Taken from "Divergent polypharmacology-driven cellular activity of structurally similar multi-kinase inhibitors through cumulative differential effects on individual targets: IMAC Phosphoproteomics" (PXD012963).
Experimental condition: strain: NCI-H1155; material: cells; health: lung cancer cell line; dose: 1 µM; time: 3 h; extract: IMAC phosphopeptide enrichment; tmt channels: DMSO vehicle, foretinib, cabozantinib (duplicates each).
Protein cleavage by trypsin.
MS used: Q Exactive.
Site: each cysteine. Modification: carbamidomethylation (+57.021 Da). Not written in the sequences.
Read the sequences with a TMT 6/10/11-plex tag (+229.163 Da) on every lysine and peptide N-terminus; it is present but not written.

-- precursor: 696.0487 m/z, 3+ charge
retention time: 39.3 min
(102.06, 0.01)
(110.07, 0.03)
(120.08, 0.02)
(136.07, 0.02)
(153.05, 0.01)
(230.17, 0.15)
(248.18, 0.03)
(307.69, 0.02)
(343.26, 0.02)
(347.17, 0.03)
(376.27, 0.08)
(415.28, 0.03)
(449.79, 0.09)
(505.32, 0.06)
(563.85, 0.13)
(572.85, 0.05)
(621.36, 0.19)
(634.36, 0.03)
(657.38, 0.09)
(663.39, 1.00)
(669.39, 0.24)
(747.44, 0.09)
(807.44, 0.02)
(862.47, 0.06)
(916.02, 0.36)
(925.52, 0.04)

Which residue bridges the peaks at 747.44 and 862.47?
The peaks are 115.03 apart, matching aspartate (D) with residue mass 115.03.

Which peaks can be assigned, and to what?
{"102.06": "immonium E", "230.17": "intact tag", "343.26": "b(1)", "376.27": "y(1)", "415.28": "b(3)(2+)", "449.79": "b(4)-H3PO4(2+)", "505.32": "y(2)", "563.85": "b(6)-H3PO4(2+)", "621.36": "b(7)-H3PO4(2+)", "634.36": "y(3)", "663.39": "prec-H3PO4(3+)", "747.44": "y(4)", "862.47": "y(5)"}

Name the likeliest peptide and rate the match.
LEKS[Phospho]IDDLEEK [99%]